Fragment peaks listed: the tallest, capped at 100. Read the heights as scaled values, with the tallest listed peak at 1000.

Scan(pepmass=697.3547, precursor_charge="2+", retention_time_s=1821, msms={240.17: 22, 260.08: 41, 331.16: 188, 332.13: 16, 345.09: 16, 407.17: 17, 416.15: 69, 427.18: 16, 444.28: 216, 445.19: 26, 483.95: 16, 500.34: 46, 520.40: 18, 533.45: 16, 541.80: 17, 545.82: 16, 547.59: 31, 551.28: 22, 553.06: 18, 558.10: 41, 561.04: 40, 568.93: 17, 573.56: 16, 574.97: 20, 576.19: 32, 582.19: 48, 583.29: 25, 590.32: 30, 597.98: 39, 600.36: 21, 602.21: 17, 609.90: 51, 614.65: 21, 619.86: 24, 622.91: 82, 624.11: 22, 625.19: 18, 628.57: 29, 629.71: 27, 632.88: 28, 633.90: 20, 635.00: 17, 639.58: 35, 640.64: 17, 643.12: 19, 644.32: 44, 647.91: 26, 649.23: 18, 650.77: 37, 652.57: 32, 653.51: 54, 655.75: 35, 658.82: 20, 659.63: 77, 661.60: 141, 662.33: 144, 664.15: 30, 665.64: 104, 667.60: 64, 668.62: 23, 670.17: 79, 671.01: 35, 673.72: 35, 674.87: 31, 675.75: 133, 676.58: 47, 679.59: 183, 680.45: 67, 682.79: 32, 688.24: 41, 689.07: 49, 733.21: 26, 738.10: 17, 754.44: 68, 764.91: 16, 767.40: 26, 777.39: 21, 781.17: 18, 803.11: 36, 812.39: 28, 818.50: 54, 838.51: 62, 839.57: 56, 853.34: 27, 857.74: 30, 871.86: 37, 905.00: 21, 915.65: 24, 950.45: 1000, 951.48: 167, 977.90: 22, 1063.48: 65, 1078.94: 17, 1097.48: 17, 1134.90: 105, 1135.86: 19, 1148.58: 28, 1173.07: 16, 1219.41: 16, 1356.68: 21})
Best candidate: VC[+57.0215]AIPVTAFC[+57.0215]QK
Reliability: confident
Mods: carbamidomethylation on C2 and carbamidomethylation on C10
Formula: C61H100N16O17S2
Theoretical neutral mass: 1392.6894 Da
Share of listed intensity explained: 39%
Bonds covered: 7 of 11
Observed mass: 1392.695 Da
Peak annotations: 582.19 y4, 653.51 y5, 754.44 y6, 853.34 y7, 950.45 y8, 1063.48 y9, 1134.90 y10, 260.08 b2, 331.16 b3, 444.28 b4, 812.39 b8, 445.19 b4 M+1, 951.48 y8 M+1, 1135.86 y10 M+1

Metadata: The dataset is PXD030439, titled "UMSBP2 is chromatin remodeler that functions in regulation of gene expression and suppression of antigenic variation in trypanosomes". The biological material was derived from Trypanosoma brucei. The sample: material: cell lysate; treatment: affinity pull-down with TbUMSBP2 bait; extract: high-salt eluate, SDS-PAGE gel band, tryptic digest. The protease used was trypsin. Acquisition details: instrument LTQ Orbitrap, fragmentation CID. Fragments were measured at unit resolution, so match them within 0.5 m/z.